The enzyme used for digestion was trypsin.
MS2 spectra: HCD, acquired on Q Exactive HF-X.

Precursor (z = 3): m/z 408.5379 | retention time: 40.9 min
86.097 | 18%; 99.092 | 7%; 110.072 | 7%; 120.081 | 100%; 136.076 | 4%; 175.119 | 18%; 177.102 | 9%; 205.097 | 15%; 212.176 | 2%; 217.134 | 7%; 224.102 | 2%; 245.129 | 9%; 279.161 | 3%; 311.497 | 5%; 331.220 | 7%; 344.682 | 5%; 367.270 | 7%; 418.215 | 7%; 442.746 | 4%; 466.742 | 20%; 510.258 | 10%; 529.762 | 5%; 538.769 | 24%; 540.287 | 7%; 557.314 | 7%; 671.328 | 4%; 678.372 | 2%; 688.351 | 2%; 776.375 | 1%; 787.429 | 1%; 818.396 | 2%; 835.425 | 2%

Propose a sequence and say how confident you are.
1) FGSPFMPERR (confidence 0.99)

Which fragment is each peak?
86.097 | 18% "unknown"; 99.092 | 7% "unknown"; 110.072 | 7% "unknown"; 120.081 | 100% "immonium F"; 136.076 | 4% "unknown"; 175.119 | 18% "y1"; 177.102 | 9% "a2"; 205.097 | 15% "b2"; 212.176 | 2% "unknown"; 217.134 | 7% "int(PF-CO)"; 224.102 | 2% "unknown"; 245.129 | 9% "int(PF)"; 279.161 | 3% "y4²⁺"; 311.497 | 5% "y7³⁺"; 331.220 | 7% "y2"; 344.682 | 5% "y5²⁺"; 367.270 | 7% "unknown"; 418.215 | 7% "y6²⁺"; 442.746 | 4% "unknown"; 466.742 | 20% "y7²⁺"; 510.258 | 10% "y8²⁺"; 529.762 | 5% "y9-H2O²⁺"; 538.769 | 24% "y9²⁺"; 540.287 | 7% "y4-NH3"; 557.314 | 7% "y4"; 671.328 | 4% "y5-NH3"; 678.372 | 2% "unknown"; 688.351 | 2% "y5"; 776.375 | 1% "unknown"; 787.429 | 1% "unknown"; 818.396 | 2% "y6-NH3"; 835.425 | 2% "y6"